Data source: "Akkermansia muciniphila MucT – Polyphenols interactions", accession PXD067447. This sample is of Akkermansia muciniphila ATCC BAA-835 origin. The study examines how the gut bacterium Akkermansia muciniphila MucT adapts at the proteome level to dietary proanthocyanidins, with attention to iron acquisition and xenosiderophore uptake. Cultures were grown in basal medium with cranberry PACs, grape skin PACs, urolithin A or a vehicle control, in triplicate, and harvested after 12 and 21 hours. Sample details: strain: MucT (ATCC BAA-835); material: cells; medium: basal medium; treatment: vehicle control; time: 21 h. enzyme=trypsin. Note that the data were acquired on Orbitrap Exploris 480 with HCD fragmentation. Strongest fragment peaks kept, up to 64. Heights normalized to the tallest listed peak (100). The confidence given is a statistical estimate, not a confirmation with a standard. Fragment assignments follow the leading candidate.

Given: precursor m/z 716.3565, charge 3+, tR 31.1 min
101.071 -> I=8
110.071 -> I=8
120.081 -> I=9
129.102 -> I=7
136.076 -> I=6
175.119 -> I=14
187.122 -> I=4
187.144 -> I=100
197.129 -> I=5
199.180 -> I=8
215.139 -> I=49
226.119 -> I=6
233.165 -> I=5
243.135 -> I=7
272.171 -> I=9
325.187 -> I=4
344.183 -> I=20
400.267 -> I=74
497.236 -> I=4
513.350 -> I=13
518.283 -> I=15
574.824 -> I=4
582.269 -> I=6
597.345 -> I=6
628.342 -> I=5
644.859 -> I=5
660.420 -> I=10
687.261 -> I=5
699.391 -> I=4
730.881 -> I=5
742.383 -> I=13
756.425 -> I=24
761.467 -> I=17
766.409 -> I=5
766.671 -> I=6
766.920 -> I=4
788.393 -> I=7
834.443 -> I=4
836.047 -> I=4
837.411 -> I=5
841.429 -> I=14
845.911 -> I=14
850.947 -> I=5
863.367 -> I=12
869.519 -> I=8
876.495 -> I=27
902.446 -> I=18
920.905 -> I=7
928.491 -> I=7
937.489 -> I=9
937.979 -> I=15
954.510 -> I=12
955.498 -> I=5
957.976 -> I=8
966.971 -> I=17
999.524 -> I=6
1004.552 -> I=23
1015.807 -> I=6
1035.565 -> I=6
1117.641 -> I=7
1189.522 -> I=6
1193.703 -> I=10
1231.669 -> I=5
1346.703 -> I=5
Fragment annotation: {"187.14": "a2", "400.27": "y3", "215.14": "b2", "876.50": "y7", "1004.55": "y8", "344.18": "b3", "902.45": "y15++", "761.47": "y6", "966.97": "y16++", "845.91": "y14++", "175.12": "y1", "513.35": "y4", "660.42": "y5", "120.08": "immonium F", "101.07": "immonium Q", "1117.64": "y9", "788.39": "y13++", "243.14": "internal LE", "197.13": "b2-H2O", "730.88": "y12++", "1346.70": "y11", "1231.67": "y10"}
Match: TLELDDNDNLQDTFIPKR
Assignment confidence: very strong
Also possible: none in contention
Mods: none; Formula: C92H147N25O34; Theoretical neutral mass: 2146.0542 Da; Precursor mass error: -3.1 ppm; Backbone bonds with an ion: 15 of 17; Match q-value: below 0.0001; Taxon: Akkermansia muciniphila; Neutral mass: 2146.048 Da; Stretches of unproven order: T1-L2, P16-K17